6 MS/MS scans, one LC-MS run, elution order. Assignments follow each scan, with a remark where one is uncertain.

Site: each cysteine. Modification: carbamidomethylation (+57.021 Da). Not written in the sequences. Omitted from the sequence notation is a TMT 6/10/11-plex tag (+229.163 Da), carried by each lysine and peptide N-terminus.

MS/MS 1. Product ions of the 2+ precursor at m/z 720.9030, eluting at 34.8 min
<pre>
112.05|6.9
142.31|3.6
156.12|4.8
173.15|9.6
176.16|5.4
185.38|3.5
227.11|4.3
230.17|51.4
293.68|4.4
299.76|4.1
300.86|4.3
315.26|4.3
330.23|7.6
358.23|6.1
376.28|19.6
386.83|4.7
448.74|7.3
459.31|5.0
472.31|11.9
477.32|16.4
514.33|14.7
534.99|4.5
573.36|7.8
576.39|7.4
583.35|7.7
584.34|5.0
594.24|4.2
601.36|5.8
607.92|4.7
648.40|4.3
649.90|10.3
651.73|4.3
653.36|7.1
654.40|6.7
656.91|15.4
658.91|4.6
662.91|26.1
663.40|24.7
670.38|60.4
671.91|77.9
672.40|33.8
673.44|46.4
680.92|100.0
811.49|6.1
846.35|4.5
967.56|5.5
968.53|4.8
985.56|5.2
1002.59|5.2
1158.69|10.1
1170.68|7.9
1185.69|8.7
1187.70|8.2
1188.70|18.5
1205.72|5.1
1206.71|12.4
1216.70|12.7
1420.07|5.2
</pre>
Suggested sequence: QRSS[+79.9663]PVTK
Estimated confidence: 0.99
Also possible: nothing close
Mods: phosphorylation on S4; Mass error: +0.8 ppm; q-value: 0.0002; Source protein: Serine/arginine repetitive matrix protein 1 (SRRM1, Q8IYB3); Residues the ladder does not order: none
Assigned peaks:
<pre>
112.05|6.9 ?
142.31|3.6 ?
156.12|4.8 ?
173.15|9.6 ?
176.16|5.4 ?
185.38|3.5 ?
227.11|4.3 ?
230.17|51.4 cleaved tag
293.68|4.4 ?
299.76|4.1 ?
300.86|4.3 ?
315.26|4.3 ?
330.23|7.6 a1
358.23|6.1 b1
376.28|19.6 y1
386.83|4.7 ?
448.74|7.3 ?
459.31|5.0 y2-H2O
472.31|11.9 ?
477.32|16.4 y2
514.33|14.7 b2
534.99|4.5 ?
573.36|7.8 a3
576.39|7.4 y3
583.35|7.7 b3-H2O
584.34|5.0 b3-NH3
594.24|4.2 ?
601.36|5.8 b3
607.92|4.7 ?
648.40|4.3 ?
649.90|10.3 ?
651.73|4.3 ?
653.36|7.1 ?
654.40|6.7 ?
656.91|15.4 ?
658.91|4.6 ?
662.91|26.1 ?
663.40|24.7 ?
670.38|60.4 b4-H3PO4
671.91|77.9 prec-H3PO4^2
672.40|33.8 ?
673.44|46.4 y4
680.92|100.0 ?
811.49|6.1 ?
846.35|4.5 ?
967.56|5.5 b7-H3PO4
968.53|4.8 ?
985.56|5.2 ?
1002.59|5.2 ?
1158.69|10.1 ?
1170.68|7.9 ?
1185.69|8.7 ?
1187.70|8.2 ?
1188.70|18.5 ?
1205.72|5.1 ?
1206.71|12.4 ?
1216.70|12.7 ?
1420.07|5.2 ?
</pre>

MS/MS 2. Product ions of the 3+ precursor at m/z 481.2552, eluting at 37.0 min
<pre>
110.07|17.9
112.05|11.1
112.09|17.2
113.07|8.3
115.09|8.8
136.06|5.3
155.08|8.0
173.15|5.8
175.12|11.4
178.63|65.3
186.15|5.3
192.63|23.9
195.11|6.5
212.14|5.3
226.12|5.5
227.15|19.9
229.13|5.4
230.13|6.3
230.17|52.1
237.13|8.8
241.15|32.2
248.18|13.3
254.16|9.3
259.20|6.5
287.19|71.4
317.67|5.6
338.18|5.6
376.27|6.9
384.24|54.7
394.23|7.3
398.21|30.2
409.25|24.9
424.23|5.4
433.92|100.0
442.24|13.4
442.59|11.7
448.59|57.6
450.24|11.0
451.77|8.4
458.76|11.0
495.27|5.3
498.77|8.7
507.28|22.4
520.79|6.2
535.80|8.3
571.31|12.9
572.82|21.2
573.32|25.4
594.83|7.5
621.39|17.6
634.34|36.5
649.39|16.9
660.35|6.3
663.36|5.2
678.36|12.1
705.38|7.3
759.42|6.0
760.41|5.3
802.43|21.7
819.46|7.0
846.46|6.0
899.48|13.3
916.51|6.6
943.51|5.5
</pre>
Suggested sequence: GPPPAPRPTS[+79.9663]R
Estimated confidence: 0.65
Also possible: GPPPAPRPT[+79.9663]SR, probability 0.35
These differ only in where the modification sits.
Source protein: RNA-binding protein FXR2 (FXR2, P51116)
Assigned peaks (top candidate):
<pre>
110.07|17.9 ?
112.05|11.1 ?
112.09|17.2 R-NH3 immonium
113.07|8.3 ?
115.09|8.8 ?
136.06|5.3 ?
155.08|8.0 ?
173.15|5.8 ?
175.12|11.4 y1
178.63|65.3 ?
186.15|5.3 ?
192.63|23.9 ?
195.11|6.5 ?
212.14|5.3 ?
226.12|5.5 ?
227.15|19.9 ?
229.13|5.4 ?
230.13|6.3 ?
230.17|52.1 cleaved tag
237.13|8.8 ?
241.15|32.2 ?
248.18|13.3 ?
254.16|9.3 ?
259.20|6.5 a1
287.19|71.4 b1
317.67|5.6 ?
338.18|5.6 ?
376.27|6.9 ?
384.24|54.7 b2
394.23|7.3 ?
398.21|30.2 ?
409.25|24.9 ?
424.23|5.4 ?
433.92|100.0 ?
442.24|13.4 y4-H3PO4
442.59|11.7 ?
448.59|57.6 prec-H3PO4^3
450.24|11.0 ?
451.77|8.4 b7^2
458.76|11.0 ?
495.27|5.3 ?
498.77|8.7 ?
507.28|22.4 ?
520.79|6.2 ?
535.80|8.3 ?
571.31|12.9 ?
572.82|21.2 ?
573.32|25.4 ?
594.83|7.5 ?
621.39|17.6 a5
634.34|36.5 ?
649.39|16.9 b5
660.35|6.3 ?
663.36|5.2 ?
678.36|12.1 ?
705.38|7.3 ?
759.42|6.0 ?
760.41|5.3 ?
802.43|21.7 ?
819.46|7.0 ?
846.46|6.0 ?
899.48|13.3 ?
916.51|6.6 ?
943.51|5.5 ?
</pre>

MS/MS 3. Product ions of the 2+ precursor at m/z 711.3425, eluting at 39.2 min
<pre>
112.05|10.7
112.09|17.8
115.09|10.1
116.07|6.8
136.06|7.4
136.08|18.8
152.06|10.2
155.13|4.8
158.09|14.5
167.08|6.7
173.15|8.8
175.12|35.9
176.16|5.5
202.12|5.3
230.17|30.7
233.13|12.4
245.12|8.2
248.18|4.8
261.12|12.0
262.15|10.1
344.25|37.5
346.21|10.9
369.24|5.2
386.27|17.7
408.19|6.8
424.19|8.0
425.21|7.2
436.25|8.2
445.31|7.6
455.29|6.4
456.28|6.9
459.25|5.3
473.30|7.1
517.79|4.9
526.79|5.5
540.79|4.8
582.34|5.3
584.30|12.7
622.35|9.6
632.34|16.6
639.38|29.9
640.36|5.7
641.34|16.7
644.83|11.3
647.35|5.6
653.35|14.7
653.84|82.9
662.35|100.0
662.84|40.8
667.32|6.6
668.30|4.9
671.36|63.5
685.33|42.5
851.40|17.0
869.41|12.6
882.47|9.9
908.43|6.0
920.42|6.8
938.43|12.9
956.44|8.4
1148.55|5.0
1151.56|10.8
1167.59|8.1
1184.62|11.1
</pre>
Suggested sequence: RSPS[+79.9663]PYYSR
Estimated confidence: 0.95
Also possible: nothing close
Mods: phosphorylation on S4; Mass error: +0.1 ppm; Residues the ladder does not order: P3-S4, P5-Y6
Assigned peaks:
<pre>
112.05|10.7 ?
112.09|17.8 R-NH3 immonium
115.09|10.1 ?
116.07|6.8 ?
136.06|7.4 ?
136.08|18.8 Y immonium
152.06|10.2 ?
155.13|4.8 ?
158.09|14.5 y1-NH3
167.08|6.7 ?
173.15|8.8 ?
175.12|35.9 y1
176.16|5.5 ?
202.12|5.3 ?
230.17|30.7 cleaved tag
233.13|12.4 ?
245.12|8.2 y2-NH3
248.18|4.8 ?
261.12|12.0 ?
262.15|10.1 y2
344.25|37.5 ?
346.21|10.9 ?
369.24|5.2 ?
386.27|17.7 b1
408.19|6.8 y3-NH3
424.19|8.0 internal PYY
425.21|7.2 y3
436.25|8.2 ?
445.31|7.6 a2
455.29|6.4 b2-H2O
456.28|6.9 b2-NH3
459.25|5.3 ?
473.30|7.1 b2
517.79|4.9 ?
526.79|5.5 ?
540.79|4.8 ?
582.34|5.3 ?
584.30|12.7 ?
622.35|9.6 ?
632.34|16.6 ?
639.38|29.9 b4-H3PO4
640.36|5.7 ?
641.34|16.7 ?
644.83|11.3 ?
647.35|5.6 ?
653.35|14.7 ?
653.84|82.9 ?
662.35|100.0 prec-H3PO4^2
662.84|40.8 ?
667.32|6.6 y5-H2O
668.30|4.9 y5-NH3
671.36|63.5 ?
685.33|42.5 y5
851.40|17.0 y7-H3PO4
869.41|12.6 ?
882.47|9.9 ?
908.43|6.0 ?
920.42|6.8 ?
938.43|12.9 y8-H3PO4
956.44|8.4 ?
1148.55|5.0 ?
1151.56|10.8 ?
1167.59|8.1 ?
1184.62|11.1 ?
</pre>

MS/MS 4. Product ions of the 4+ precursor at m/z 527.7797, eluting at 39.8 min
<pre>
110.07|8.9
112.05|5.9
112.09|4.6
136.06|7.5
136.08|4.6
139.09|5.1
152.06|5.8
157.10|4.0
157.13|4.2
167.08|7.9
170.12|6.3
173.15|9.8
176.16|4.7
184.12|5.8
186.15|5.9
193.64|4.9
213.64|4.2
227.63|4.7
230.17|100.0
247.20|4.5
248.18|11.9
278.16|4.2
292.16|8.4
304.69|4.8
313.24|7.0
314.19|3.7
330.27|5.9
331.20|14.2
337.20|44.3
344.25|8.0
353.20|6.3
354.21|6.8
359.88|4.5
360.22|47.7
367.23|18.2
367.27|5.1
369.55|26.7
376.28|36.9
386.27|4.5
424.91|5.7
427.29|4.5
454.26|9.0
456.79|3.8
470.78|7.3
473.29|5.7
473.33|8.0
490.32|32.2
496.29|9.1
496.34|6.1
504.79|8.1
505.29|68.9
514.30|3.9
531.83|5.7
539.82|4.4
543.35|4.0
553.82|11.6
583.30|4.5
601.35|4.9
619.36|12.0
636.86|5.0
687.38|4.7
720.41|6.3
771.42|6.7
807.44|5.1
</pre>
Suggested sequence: HSEKS[+79.9663]PPSTENK
Estimated confidence: 0.99
Also possible: nothing close
Mods: phosphorylation on S5; Mass error: -1.1 ppm; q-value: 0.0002; Source protein: UPF0547 protein C16orf87 (C16orf87, Q6PH81); Residues the ladder does not order: S5-P7
Assigned peaks:
<pre>
110.07|8.9 H immonium
112.05|5.9 ?
112.09|4.6 ?
136.06|7.5 ?
136.08|4.6 ?
139.09|5.1 ?
152.06|5.8 ?
157.10|4.0 ?
157.13|4.2 ?
167.08|7.9 ?
170.12|6.3 ?
173.15|9.8 ?
176.16|4.7 ?
184.12|5.8 b1^2
186.15|5.9 ?
193.64|4.9 ?
213.64|4.2 ?
227.63|4.7 b2^2
230.17|100.0 cleaved tag
247.20|4.5 ?
248.18|11.9 ?
278.16|4.2 ?
292.16|8.4 b3^2
304.69|4.8 ?
313.24|7.0 ?
314.19|3.7 b4^3
330.27|5.9 ?
331.20|14.2 ?
337.20|44.3 ?
344.25|8.0 ?
353.20|6.3 ?
354.21|6.8 ?
359.88|4.5 ?
360.22|47.7 ?
367.23|18.2 b1
367.27|5.1 ?
369.55|26.7 ?
376.28|36.9 y1
386.27|4.5 ?
424.91|5.7 ?
427.29|4.5 ?
454.26|9.0 b2
456.79|3.8 ?
470.78|7.3 b4^2
473.29|5.7 y2-NH3
473.33|8.0 ?
490.32|32.2 y2
496.29|9.1 ?
496.34|6.1 ?
504.79|8.1 ?
505.29|68.9 b5-H3PO4^2
514.30|3.9 ?
531.83|5.7 ?
539.82|4.4 ?
543.35|4.0 ?
553.82|11.6 b6-H3PO4^2
583.30|4.5 b3
601.35|4.9 y3-H2O
619.36|12.0 y3
636.86|5.0 ?
687.38|4.7 ?
720.41|6.3 y4
771.42|6.7 ?
807.44|5.1 y5
</pre>

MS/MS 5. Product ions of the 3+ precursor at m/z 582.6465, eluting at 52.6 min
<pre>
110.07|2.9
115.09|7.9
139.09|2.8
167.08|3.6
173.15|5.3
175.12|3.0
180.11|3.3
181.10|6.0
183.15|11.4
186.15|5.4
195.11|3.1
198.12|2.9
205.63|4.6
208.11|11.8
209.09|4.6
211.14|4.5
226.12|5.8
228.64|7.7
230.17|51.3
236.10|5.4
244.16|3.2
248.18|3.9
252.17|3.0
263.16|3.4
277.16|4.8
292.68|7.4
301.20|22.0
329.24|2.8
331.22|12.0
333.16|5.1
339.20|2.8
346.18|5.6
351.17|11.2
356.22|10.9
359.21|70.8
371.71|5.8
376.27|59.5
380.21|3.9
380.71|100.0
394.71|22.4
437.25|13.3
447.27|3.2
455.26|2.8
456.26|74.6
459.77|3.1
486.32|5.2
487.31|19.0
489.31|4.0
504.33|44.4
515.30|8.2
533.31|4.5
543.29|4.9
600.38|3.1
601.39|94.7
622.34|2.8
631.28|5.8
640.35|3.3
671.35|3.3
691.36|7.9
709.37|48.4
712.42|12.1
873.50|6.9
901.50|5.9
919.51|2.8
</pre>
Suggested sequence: EPPSS[+79.9663]PLQPQK
Estimated confidence: 0.98
Also possible: nothing close
Mods: phosphorylation on S5; Mass error: +0.6 ppm; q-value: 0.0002; Source protein: La-related protein 4B (LARP4B, Q92615); Residues the ladder does not order: P3-S4, S5-Q8
Assigned peaks:
<pre>
110.07|2.9 ?
115.09|7.9 ?
139.09|2.8 ?
167.08|3.6 ?
173.15|5.3 ?
175.12|3.0 ?
180.11|3.3 ?
181.10|6.0 ?
183.15|11.4 internal PL-CO
186.15|5.4 ?
195.11|3.1 internal PP
198.12|2.9 internal QP-CO
205.63|4.6 ?
208.11|11.8 ?
209.09|4.6 ?
211.14|4.5 internal PL
226.12|5.8 internal QP
228.64|7.7 ?
230.17|51.3 cleaved tag
236.10|5.4 ?
244.16|3.2 y2-NH3^2
248.18|3.9 ?
252.17|3.0 ?
263.16|3.4 ?
277.16|4.8 ?
292.68|7.4 y3-NH3^2
301.20|22.0 y3^2
329.24|2.8 ?
331.22|12.0 a1
333.16|5.1 ?
339.20|2.8 internal PLQ
346.18|5.6 ?
351.17|11.2 ?
356.22|10.9 ?
359.21|70.8 b1
371.71|5.8 ?
376.27|59.5 y1
380.21|3.9 ?
380.71|100.0 ?
394.71|22.4 ?
437.25|13.3 ?
447.27|3.2 ?
455.26|2.8 ?
456.26|74.6 b2
459.77|3.1 ?
486.32|5.2 y2-H2O
487.31|19.0 y2-NH3
489.31|4.0 ?
504.33|44.4 y2
515.30|8.2 ?
533.31|4.5 ?
543.29|4.9 ?
600.38|3.1 ?
601.39|94.7 y3
622.34|2.8 b4-H2O
631.28|5.8 ?
640.35|3.3 b4
671.35|3.3 ?
691.36|7.9 ?
709.37|48.4 b5-H3PO4
712.42|12.1 y4-NH3
873.50|6.9 ?
901.50|5.9 ?
919.51|2.8 b7-H3PO4
</pre>

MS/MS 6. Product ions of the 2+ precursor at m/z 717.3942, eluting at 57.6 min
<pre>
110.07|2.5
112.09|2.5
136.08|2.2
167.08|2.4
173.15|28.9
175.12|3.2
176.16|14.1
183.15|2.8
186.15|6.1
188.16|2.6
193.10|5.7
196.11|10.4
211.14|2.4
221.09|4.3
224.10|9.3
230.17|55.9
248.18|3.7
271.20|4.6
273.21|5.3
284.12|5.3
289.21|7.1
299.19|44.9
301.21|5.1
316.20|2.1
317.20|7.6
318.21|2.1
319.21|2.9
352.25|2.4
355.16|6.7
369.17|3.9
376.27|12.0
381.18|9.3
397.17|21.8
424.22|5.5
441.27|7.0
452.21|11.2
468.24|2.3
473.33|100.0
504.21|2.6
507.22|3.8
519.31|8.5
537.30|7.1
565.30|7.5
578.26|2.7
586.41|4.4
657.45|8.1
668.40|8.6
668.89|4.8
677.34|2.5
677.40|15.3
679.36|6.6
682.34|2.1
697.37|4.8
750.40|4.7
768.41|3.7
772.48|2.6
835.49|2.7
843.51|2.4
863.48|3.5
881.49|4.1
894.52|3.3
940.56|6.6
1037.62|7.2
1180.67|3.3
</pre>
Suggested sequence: S[+79.9663]PPADAIPK
Estimated confidence: 0.99
Also possible: nothing close
Mods: phosphorylation on S1; Mass error: +0.4 ppm; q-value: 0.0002; Source protein: Regulator of chromosome condensation (RCC1, P18754); Residues the ladder does not order: none
Assigned peaks:
<pre>
110.07|2.5 ?
112.09|2.5 ?
136.08|2.2 ?
167.08|2.4 ?
173.15|28.9 ?
175.12|3.2 ?
176.16|14.1 ?
183.15|2.8 ?
186.15|6.1 ?
188.16|2.6 ?
193.10|5.7 ?
196.11|10.4 ?
211.14|2.4 ?
221.09|4.3 ?
224.10|9.3 ?
230.17|55.9 cleaved tag
248.18|3.7 ?
271.20|4.6 ?
273.21|5.3 ?
284.12|5.3 internal PAD
289.21|7.1 ?
299.19|44.9 ?
301.21|5.1 ?
316.20|2.1 ?
317.20|7.6 ?
318.21|2.1 ?
319.21|2.9 ?
352.25|2.4 ?
355.16|6.7 internal PADA
369.17|3.9 a1
376.27|12.0 y1
381.18|9.3 internal PPAD
397.17|21.8 b1
424.22|5.5 ?
441.27|7.0 ?
452.21|11.2 internal PPADA
468.24|2.3 internal PADAI
473.33|100.0 y2
504.21|2.6 ?
507.22|3.8 ?
519.31|8.5 y8^2
537.30|7.1 ?
565.30|7.5 internal PPADAI
578.26|2.7 ?
586.41|4.4 y3
657.45|8.1 y4
668.40|8.6 prec-H3PO4^2
668.89|4.8 ?
677.34|2.5 ?
677.40|15.3 ?
679.36|6.6 b5-H3PO4
682.34|2.1 ?
697.37|4.8 ?
750.40|4.7 b6-H3PO4
768.41|3.7 ?
772.48|2.6 y5
835.49|2.7 ?
843.51|2.4 y6
863.48|3.5 b7-H3PO4
881.49|4.1 ?
894.52|3.3 ?
940.56|6.6 y7
1037.62|7.2 y8
1180.67|3.3 ?
</pre>

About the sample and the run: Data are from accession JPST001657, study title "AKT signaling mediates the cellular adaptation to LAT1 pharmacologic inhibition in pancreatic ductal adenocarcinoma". This sample is of Homo sapiens origin. Proteolysis was carried out with trypsin. Run on Q Exactive.